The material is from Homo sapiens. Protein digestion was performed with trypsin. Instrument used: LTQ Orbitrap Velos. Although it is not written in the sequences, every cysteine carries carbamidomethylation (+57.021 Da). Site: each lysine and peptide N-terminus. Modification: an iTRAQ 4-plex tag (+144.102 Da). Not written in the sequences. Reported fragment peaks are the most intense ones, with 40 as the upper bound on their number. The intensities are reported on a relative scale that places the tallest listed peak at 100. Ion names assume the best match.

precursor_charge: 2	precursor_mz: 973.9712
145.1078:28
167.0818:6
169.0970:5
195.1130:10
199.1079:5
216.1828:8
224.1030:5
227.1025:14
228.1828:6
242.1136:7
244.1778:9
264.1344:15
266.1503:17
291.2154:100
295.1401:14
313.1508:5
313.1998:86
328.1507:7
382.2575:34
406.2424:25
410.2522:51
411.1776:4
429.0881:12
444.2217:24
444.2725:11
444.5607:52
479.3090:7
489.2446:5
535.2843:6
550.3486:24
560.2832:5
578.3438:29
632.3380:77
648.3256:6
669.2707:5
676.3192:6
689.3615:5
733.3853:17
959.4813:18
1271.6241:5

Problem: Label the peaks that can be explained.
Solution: 145.1078 intact tag; 169.0970 int. PA; 195.1130 int. PP; 199.1079 int. TP; 216.1828 a1; 224.1030 int. PGS-H2O; 227.1025 int. PE; 242.1136 int. PGS; 244.1778 b1; 266.1503 int. PPA; 291.2154 y1; 313.1508 int. APGS; 313.1998 b2-H3PO4; 328.1507 int. PET; 406.2424 y2; 410.2522 b3-H3PO4; 411.1776 b2; 535.2843 y3; 578.3438 b5-H3PO4; 632.3380 y4; 648.3256 a5; 669.2707 int. PETPED; 676.3192 b5; 733.3853 y5; 959.4813 y7; 1271.6241 y11

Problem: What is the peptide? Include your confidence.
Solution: VS[Phospho]PPAPGSAPETPEDK
Assignment confidence: 0.99

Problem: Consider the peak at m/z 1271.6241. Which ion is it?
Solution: At m/z 1271.6241 the ion is y11, which denotes the last 11 residues (PGSAPETPEDK), charge 1+.

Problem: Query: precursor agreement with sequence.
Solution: A theoretical m/z of 973.9712 puts the error at 0.0 ppm.